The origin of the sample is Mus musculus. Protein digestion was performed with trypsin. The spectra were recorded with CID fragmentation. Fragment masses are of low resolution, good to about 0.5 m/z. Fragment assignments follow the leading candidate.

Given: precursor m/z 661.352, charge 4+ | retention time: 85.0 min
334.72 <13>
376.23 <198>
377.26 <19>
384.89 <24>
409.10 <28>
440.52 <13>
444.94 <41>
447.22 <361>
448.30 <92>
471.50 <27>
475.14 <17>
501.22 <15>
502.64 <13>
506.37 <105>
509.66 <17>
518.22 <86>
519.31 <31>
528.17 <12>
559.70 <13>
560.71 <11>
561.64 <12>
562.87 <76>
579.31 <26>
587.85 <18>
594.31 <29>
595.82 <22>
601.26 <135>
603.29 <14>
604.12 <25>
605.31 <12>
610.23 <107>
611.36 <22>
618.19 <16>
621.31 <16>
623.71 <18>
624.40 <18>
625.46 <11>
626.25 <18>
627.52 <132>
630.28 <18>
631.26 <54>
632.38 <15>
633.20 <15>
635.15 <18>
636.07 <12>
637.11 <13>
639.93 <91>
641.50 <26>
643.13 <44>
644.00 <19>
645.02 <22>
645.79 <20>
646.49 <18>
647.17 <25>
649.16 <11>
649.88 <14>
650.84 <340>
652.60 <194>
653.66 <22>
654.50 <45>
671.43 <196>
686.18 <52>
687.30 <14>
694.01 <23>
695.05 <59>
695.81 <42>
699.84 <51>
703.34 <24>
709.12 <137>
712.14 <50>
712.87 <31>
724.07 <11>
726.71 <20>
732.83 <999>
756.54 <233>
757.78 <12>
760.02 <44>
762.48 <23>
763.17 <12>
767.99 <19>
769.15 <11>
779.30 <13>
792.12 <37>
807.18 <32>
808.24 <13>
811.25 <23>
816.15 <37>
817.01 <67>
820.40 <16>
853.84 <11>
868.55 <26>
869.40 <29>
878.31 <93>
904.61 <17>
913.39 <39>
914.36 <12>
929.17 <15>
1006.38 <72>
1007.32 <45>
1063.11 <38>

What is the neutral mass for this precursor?
2641.379 Da = 4 × (m/z − 1.00728).

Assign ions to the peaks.
y(2): 447.22
b(10)-H2O++: 650.84
y(1): 376.23
y(9)++: 627.52
b(9)++: 610.23
y(7)++: 506.37
y(14)++ or y(6)-H2O: 878.31
y(2) 13C: 448.30
y(3): 518.22
b(16)++: 1006.38
y(4): 631.26
y(15)++: 913.39
b(17)++: 1063.11
y(3) 13C: 519.31
y(1) 13C: 377.26
y(4) 13C: 632.38

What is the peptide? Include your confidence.
(tmt)-QISQMADDTVAELDQHLAAK(tmt) (prob. 99%)